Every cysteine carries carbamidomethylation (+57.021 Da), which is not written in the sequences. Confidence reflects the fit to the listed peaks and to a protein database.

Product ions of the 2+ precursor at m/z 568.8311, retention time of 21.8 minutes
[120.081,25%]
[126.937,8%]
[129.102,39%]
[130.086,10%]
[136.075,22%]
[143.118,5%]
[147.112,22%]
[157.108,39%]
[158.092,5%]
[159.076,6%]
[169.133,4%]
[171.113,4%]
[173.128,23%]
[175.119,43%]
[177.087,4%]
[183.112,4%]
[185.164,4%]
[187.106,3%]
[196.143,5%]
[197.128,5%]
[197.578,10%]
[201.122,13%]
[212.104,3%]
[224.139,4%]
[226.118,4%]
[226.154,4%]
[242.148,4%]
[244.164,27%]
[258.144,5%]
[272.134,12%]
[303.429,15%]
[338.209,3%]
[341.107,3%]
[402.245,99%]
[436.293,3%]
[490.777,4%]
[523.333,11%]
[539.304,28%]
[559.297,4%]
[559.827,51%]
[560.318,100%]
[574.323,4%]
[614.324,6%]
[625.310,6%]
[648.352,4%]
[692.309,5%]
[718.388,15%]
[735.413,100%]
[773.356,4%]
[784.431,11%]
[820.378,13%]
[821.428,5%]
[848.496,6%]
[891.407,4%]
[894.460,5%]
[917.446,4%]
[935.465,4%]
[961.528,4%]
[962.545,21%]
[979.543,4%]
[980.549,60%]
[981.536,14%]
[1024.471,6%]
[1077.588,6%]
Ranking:
  RPVGLPDINR [99%]
Molecular formula: C49H85N17O14
Calculated monoisotopic mass: 1135.6462 Da
Precursor mass error: +1.3 ppm
Intensity explained: 60%
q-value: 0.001
Protein: Putative RNA-directed DNA polymerase from transposon X-element (AWC38_SpisGene4866, A0A2B4SML2)
Residues: 409-418
Species: Stylophora pistillata
Observed mass: 1135.648 Da
Residues the ladder does not order: P2-V3, G4-L5, P6-D7
Identified fragments: 143.12 int(GL-CO), 157.11 y(1)-H2O, 158.09 y(1)-NH3, 169.13 int(PV-CO), 171.11 int(GL), 175.12 y(1), 197.13 int(PV), 272.13 y(2)-NH3, 402.25 y(3), 490.78 y(9) 2+, 523.33 b(5), 559.83 precursor-H2O 2+, 560.32 precursor-NH3 2+, 614.32 y(5), 718.39 b(7)-NH3, 735.41 b(7), 784.43 y(7), 848.50 b(8), 962.55 b(9), 980.55 y(9)

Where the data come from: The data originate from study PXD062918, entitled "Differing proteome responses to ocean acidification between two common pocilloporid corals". The biological material was derived from Stylophora pistillata. The sample: material: whole body tissue; treatment: seawater pCO2 ~940 ppm; time: 62 days; medium: seawater at 28 C; method: Q Exactive HF, label-free. Peptides were produced with trypsin as the protease. Ions fragmented via HCD.